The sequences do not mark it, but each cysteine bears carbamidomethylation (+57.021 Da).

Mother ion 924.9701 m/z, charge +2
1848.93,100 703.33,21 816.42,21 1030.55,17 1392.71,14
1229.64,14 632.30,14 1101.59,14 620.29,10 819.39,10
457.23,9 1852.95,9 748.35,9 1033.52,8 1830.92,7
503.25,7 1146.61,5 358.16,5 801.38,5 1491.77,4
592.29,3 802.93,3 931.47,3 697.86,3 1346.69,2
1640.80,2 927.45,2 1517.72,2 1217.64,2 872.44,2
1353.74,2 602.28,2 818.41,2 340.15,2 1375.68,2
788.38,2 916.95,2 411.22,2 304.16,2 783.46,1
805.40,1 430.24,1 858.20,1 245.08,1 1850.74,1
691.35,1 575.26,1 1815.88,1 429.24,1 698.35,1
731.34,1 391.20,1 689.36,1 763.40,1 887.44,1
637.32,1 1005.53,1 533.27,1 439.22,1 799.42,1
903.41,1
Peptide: EDLVYQAK(hib)LAEQAER, 90%
Modifications: hydroxyisobutyrylation on K8
Chemical formula: C80H129N21O29
Theoretical neutral mass: 1847.9265 Da
Protein match: 14-3-3 protein epsilon (Ywhae, P62259)
Protein's organism: Mus musculus
Neutral mass: 1847.926 Da
Peak identities:
* 1848.93 = parent+
* 703.33 = y6+
* 816.42 = y7+
* 1030.55 = y8+
* 1392.71 = y11+
* 1229.64 = y10+
* 632.30 = y5+
* 1101.59 = y9+
* 620.29 = b5+
* 819.39 = b7+
* 457.23 = b4+
* 748.35 = b6+
* 1033.52 = b8+
* 503.25 = y4+
* 1146.61 = b9+
* 358.16 = b3+
* 801.38 = b7-H2O+
* 1491.77 = y12+
* 802.93 = y13++
* 1346.69 = b11+
* 1217.64 = b10+
* 602.28 = b5-H2O+
* 340.15 = b3-H2O+
* 1375.68 = y11-NH3+
* 304.16 = y2+
* 245.08 = b2+
* 429.24 = a4+
* 439.22 = b4-H2O+

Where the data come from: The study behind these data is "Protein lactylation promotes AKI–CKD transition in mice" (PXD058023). Species sampled: Mus musculus. The digest was prepared with trypsin. Acquired on timsTOF Pro. Fragment m/z values are singly charged equivalents where a charge could be assigned, and as recorded otherwise.